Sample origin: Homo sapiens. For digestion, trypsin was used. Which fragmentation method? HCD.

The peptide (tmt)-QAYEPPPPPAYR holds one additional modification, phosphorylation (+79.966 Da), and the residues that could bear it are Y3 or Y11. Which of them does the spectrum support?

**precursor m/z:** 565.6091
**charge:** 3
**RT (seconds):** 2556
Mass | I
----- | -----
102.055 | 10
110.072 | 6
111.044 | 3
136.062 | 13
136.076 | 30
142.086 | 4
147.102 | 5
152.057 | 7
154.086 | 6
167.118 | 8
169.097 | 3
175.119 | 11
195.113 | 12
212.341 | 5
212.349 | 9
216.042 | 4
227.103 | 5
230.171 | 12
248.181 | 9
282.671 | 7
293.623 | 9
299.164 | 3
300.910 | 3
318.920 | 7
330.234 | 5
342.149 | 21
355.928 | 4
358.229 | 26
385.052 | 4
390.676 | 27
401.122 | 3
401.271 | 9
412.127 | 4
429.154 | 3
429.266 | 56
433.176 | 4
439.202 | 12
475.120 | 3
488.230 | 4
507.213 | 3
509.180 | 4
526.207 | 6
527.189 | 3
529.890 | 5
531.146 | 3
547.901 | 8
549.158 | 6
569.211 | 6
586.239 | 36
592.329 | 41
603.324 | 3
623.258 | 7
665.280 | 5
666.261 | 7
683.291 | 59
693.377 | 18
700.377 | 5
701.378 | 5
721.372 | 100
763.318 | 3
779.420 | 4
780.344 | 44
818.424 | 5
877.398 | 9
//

Supporting ion data: y5 at 683.291, b4 at 721.372 and y6 at 780.344. Fit: Y11, not Y3. The residue carrying it is Y11: (tmt)-QAYEPPPPPAY(ph)R.

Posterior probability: 99%
Peak identities:
y1 +R: 175.119
y4 +PAY(ph): 586.239
y4^2+: 293.623
y5 +P: 683.291
y5^2+: 342.149
y6 +P: 780.344
y6^2+: 390.676
y7 +P: 877.398
y7^2+: 439.202
b1 +(tmt)-Q: 358.229
b2 +A: 429.266
b3 +Y: 592.329
b4 +E: 721.372
b5 +P: 818.424
y2-NH3: 401.122
y4-NH3: 569.211
y5-NH3: 666.261
y6-NH3: 763.318
a1: 330.234
a2: 401.271
a4: 693.377
int(PP-CO): 167.118
int(PA): 169.097
int(PP): 195.113
int(EP): 227.103
int(PAY(ph)): 412.127
int(PPAY(ph)): 509.180
imm(E): 102.055
imm(Y): 136.076
imm(Y(ph)): 216.042
cleaved tag: 230.171